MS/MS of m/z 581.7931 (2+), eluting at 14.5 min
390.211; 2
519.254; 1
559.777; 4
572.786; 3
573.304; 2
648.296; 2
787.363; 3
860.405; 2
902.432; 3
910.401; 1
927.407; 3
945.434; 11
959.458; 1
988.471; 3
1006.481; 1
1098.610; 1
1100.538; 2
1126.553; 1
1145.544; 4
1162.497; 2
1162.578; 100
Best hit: TVGTREESQR, very strong, 99%
PTMs: none | Formula: C45H79N17O19 | Calculated monoisotopic mass: 1161.5738 Da | Intensity explained: 83% | Neutral mass: 1161.572 Da
Identified fragments: 390.211 [y3], 519.254 [y4], 572.786 [prec-H2O^2+], 648.296 [y5], 787.363 [y6-NH3], 860.405 [b8], 945.434 [y8-NH3], 988.471 [b9], 1162.578 [prec]

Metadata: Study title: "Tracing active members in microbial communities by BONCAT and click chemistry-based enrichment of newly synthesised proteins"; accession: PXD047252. Species listed for the study: Saccharomyces cerevisiae and Escherichia coli str. K-12 substr. W3110. Experimental condition: extract: newly synthesised protein eluate (amino acid-blocked streptavidin beads). Enzyme used for proteolysis: trypsin. Acquired on Bruker Daltonics timsTOF series.